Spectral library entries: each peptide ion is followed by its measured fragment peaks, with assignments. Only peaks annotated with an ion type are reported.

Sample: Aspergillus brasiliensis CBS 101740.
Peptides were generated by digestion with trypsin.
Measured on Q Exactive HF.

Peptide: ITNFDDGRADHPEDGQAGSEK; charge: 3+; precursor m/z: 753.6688
187.144 79 a2
215.139 47 b2
258.143 27 y2-H2O
420.211 30 y4
491.242 30 y5
509.225 100 y10²⁺
621.775 26 b11²⁺
676.320 54 y7
682.283 37 y19³⁺
682.623 67 y19³⁺ isotope
715.973 48 y20³⁺
716.310 86 y20³⁺ isotope
747.655 35 p-H2O³⁺
777.342 48 y15²⁺
791.354 54 y8
834.867 28 y16²⁺
892.373 54 y17²⁺
920.394 65 y9
965.901 55 y18²⁺
1000.409 35 y10-NH3
1017.444 99 y10
1022.923 83 y19²⁺
1064.950 32 y20-NH3²⁺
1073.439 59 y20²⁺
1105.475 85 b10
1154.497 38 y11
1242.541 68 b11
P(correct): 99%

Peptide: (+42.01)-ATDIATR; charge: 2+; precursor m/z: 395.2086
74.060 60 imm(T)
86.060 11 a1
86.097 100 imm(L/I)
114.055 23 b1
175.119 61 y1
189.086 18 internal-TD-CO
215.103 11 b2
217.081 29 internal-TD
276.166 22 y2
312.117 31 b3-H2O
347.203 79 y3
460.287 69 y4
575.309 32 y5
P(correct): 99%